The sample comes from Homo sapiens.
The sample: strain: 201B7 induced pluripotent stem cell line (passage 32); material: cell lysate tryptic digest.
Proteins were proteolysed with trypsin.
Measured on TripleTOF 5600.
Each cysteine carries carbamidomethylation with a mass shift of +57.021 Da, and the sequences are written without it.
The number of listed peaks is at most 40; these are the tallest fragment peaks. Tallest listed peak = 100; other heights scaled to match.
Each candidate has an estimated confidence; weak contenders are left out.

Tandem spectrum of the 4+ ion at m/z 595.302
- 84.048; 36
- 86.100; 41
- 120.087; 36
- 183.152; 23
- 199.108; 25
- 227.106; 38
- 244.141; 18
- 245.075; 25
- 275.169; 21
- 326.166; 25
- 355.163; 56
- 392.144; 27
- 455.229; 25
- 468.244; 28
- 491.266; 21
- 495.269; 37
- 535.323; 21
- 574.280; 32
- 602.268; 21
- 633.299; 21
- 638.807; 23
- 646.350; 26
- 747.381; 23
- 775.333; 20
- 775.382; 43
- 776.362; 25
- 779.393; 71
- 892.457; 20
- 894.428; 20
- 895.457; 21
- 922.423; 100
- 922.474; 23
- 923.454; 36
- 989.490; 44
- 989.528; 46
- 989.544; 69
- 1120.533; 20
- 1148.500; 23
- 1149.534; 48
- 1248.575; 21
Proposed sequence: INDRFEFPEQLPLDEFLQK
ID confidence: 90%
Close rivals: nothing close
Intensity explained: 32%; Bond coverage: 6 of 18; Protein match: Ubiquitin carboxyl-terminal hydrolase 7 (USP7, Q93009); Taxon: Homo sapiens; Precursor neutral mass: 2377.179 Da; Residues whose order the peaks leave open: I1-E6, F7-Q10, P12-L13, D14-E15, F16-L17, Q18-K19
Peaks accounted for: 275.169 [y2] | 355.163 [int(PEQ)] | 392.144 [int(DEF)] | 468.244 [int(PEQL)] | 495.269 [y8²⁺] | 535.323 [y4] | 638.807 [b10²⁺] | 646.350 [y5-H2O] | 747.381 [a6] | 775.382 [b6] | 779.393 [y6] | 989.528 [y8]